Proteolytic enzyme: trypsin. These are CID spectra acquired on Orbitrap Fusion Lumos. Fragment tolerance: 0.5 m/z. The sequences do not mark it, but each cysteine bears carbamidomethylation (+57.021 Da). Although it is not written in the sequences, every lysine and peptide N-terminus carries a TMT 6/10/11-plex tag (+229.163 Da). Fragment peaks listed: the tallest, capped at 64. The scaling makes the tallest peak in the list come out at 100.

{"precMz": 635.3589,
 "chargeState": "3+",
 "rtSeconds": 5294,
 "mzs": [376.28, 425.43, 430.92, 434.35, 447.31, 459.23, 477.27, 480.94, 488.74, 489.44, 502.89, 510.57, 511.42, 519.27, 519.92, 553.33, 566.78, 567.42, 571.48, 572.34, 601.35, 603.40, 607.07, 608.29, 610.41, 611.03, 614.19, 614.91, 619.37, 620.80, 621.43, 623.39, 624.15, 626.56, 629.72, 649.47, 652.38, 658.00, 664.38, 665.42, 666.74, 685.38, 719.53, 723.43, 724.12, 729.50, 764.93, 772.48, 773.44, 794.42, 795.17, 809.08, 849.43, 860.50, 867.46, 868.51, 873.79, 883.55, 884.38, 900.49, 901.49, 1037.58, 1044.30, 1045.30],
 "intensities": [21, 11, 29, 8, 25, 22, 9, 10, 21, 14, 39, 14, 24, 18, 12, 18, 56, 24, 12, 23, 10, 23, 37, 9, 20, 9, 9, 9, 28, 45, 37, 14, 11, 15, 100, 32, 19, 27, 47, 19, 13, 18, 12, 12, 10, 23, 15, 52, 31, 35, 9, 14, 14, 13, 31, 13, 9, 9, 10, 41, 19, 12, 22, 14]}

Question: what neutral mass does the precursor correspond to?
Computed: 1903.055 Da. Method: (m/z − 1.00728) × 3.

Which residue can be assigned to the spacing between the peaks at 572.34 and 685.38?
Peak-to-peak difference 113.04; matches leucine or isoleucine (L/I), residue mass 113.08.

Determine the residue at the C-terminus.
Arginine, R.

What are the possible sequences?
#1 SHVVSQHQSLLGNIR	confident, 99%

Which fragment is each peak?
y4 (459.23) | y5 (572.34) | y6 (685.38) | y7 (772.48) | y8 (900.49) | y9 (1037.58) | y9^2+ (519.27) | y14^2+ (794.42) | b3 (553.33) | b4 (652.38) | b6 (867.46) | b6^2+ (434.35) | b7^2+ (502.89) | b8^2+ (566.78) | b9^2+ (610.41) | b10^2+ (666.74) | b11^2+ (723.43) | b13^2+ (809.08) | b6-18 (849.43) | precursor-18^3+ (629.72) | y7 13C (773.44) | b6 13C (868.51) | y8 13C (901.49)

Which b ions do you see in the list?
b3, b4, b6, b7, b8, b9, b10, b11 and b13.

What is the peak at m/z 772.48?
At m/z 772.48 the ion is y7, which denotes the last 7 residues (SLLGNIR), charge 1+.